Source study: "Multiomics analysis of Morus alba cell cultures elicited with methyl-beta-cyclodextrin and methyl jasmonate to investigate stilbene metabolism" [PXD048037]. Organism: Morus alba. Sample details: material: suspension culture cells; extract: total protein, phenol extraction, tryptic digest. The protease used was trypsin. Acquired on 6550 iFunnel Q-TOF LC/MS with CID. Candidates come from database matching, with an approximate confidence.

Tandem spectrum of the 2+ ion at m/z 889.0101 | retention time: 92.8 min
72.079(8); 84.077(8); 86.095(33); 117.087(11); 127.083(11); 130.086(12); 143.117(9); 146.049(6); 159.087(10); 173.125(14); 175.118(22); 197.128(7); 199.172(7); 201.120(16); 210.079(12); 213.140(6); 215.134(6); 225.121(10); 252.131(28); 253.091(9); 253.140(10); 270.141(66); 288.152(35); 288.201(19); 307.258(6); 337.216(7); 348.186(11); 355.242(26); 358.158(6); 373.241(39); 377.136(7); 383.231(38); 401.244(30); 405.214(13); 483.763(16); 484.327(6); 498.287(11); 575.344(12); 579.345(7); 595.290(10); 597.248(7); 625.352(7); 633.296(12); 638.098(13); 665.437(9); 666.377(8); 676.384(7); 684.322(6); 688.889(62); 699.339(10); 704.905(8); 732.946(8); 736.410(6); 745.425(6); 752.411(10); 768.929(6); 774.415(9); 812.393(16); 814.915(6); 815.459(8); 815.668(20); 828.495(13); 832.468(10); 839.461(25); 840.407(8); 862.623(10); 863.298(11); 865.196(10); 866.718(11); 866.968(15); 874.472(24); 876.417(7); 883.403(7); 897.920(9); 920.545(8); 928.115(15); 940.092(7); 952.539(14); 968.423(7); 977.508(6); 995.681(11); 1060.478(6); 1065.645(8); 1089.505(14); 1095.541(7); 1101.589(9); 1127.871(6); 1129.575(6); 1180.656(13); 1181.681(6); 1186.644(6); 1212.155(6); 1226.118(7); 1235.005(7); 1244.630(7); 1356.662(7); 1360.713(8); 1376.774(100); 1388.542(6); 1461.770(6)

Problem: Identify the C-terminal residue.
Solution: Arginine (R).

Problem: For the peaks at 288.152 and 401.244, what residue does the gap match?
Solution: The gap is 113.092, which matches leucine or isoleucine (L/I), residue mass 113.084.

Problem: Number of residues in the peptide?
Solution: The peptide has 16 residues.

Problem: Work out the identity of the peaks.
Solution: 72.08 [immonium V], 86.10 [immonium L/I], 173.13 [a2], 175.12 [y1], 197.13 [internal PV], 201.12 [b2], 270.14 [b3-H2O], 288.15 [b3], 288.20 [y2], 373.24 [a4], 383.23 [b4-H2O], 401.24 [b4], 498.29 [b5], 575.34 [y5], 579.35 [b6-H2O], 676.38 [y6], 688.89 [y12^2], 745.43 [y13^2], 832.47 [y15^2], 839.46 [y7], 920.55 [b9-H2O], 952.54 [y8], 1065.65 [y9], 1180.66 [y10], 1376.77 [y12]

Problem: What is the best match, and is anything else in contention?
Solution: ISSIPVDLIYTSSLIR
Estimated probability: 0.99

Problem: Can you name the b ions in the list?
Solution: b2, b3, b4 and b5.

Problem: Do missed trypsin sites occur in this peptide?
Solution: None present.